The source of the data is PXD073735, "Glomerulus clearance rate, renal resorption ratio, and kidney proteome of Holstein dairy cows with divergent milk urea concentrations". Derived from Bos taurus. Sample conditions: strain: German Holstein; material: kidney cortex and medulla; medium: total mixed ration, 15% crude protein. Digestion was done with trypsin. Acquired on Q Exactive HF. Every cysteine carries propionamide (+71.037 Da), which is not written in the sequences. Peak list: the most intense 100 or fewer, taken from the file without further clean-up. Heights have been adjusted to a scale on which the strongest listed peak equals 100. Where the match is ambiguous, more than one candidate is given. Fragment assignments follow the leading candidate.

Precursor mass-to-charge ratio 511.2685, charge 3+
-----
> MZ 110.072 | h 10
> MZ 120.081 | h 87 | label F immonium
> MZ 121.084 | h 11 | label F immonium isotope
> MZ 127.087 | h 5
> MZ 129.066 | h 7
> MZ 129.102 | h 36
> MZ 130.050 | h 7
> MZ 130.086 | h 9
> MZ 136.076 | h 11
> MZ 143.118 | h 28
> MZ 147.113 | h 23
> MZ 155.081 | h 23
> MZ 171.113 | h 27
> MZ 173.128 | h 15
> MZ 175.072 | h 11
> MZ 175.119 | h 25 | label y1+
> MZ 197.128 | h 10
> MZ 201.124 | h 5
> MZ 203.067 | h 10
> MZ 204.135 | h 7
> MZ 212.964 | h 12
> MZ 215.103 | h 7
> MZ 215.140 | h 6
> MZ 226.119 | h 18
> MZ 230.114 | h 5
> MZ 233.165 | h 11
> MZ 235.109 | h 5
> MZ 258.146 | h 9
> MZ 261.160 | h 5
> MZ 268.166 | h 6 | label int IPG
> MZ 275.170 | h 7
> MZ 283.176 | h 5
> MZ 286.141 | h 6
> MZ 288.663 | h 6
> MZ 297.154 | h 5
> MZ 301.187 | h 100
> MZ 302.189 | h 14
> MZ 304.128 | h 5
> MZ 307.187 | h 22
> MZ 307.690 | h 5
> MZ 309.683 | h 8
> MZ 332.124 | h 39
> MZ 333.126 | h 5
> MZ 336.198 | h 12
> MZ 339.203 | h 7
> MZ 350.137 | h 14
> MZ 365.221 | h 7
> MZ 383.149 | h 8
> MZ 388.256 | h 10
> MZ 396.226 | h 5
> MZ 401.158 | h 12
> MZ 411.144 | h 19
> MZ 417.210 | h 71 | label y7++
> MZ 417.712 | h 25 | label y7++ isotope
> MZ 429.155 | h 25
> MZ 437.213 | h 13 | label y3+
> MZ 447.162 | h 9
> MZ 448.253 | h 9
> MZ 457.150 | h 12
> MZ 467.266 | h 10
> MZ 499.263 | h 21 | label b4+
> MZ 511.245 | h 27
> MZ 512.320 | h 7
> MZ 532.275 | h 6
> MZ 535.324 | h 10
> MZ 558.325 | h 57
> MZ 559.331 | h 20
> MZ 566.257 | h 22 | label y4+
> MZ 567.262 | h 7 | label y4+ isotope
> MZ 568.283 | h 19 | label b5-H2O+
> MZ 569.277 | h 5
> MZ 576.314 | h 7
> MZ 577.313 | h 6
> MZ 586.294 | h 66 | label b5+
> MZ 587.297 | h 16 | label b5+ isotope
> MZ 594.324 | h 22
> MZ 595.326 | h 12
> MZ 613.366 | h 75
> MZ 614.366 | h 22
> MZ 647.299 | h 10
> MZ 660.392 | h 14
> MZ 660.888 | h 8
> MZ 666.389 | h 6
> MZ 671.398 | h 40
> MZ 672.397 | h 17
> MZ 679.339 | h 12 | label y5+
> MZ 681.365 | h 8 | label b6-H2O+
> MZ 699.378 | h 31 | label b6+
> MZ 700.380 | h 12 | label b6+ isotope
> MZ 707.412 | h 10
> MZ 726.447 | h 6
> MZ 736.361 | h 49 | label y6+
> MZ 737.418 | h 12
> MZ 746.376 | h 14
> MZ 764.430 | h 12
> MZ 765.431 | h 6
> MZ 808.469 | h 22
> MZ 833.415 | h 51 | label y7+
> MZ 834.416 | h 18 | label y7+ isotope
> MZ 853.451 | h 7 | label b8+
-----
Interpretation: QRVDSIPGLEFDR, 99%
Elemental formula: C66H106N20O22 | Monoisotopic mass: 1530.7791 Da | Cleavages seen: 8 of 12 | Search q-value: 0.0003 | Measured neutral mass: 1530.784 Da | Order not shown by the fragments: Q1-D4, F11-D12